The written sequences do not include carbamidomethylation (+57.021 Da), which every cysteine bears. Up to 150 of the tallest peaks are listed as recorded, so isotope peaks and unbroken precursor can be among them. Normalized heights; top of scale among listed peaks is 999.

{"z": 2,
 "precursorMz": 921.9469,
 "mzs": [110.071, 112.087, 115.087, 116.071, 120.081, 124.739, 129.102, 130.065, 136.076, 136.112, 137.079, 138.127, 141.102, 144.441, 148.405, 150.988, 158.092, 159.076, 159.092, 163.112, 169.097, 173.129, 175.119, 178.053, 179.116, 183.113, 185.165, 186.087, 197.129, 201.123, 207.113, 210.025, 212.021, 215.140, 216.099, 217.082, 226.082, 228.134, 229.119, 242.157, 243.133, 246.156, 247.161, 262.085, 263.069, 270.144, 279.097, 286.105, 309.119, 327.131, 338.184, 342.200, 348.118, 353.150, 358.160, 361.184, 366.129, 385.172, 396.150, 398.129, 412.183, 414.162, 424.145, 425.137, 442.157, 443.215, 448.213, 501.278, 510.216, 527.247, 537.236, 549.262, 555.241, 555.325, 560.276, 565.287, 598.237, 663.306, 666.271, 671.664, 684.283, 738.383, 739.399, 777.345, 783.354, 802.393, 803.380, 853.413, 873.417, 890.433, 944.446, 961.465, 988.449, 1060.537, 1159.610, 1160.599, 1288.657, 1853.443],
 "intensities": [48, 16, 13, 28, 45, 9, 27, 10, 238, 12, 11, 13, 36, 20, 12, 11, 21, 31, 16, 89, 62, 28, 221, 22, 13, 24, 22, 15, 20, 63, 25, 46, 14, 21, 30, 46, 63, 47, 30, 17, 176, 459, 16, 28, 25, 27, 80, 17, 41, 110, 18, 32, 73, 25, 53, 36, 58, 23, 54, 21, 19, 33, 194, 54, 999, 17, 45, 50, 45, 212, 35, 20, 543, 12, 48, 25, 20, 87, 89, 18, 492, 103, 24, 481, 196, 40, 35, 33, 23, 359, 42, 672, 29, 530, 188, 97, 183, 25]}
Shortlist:
* (pyro)-QNTDLEVVAINNTSDAR: 99%
Molecular formula: C75H123N23O31; Monoisotopic mass: 1841.8755 Da; Precursor error: +2.0 ppm; Intensity explained: 76%; Backbone bonds with an ion: 15 of 16; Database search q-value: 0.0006; Neutral mass: 1841.879 Da; Stretches of unproven order: Q1-N2
Fragment matches:
R-NH3 immonium	112.087
y1-NH3	158.092
y1	175.119
internal-DL-CO	201.123
internal-LE-CO	215.140
internal-NT	216.099
internal-TD	217.082
b2	226.082
internal-IN	228.134
internal-DL	229.119
internal-LE	243.133
y2	246.156
y2 13C	247.161
b3-H2O	309.119
b3	327.131
internal-LEV	342.200
internal-DLE	358.160
y3	361.184
a4	414.162
b4-H2O	424.145
b4	442.157
y4	448.213
a5	527.247
y5	549.262
b5	555.241
y6	663.306
b6-H2O	666.271
b6	684.283
y7	777.345
b7	783.354
y8	890.433
y9-NH3	944.446
y9	961.465
y10	1060.537
y11	1159.610
y12	1288.657

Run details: Species sampled: Synechococcus elongatus PCC 7942 = FACHB-805. Protease used: trypsin. MS/MS acquired on Q Exactive. The software merged each recognised isotope cluster into one peak at charge 1.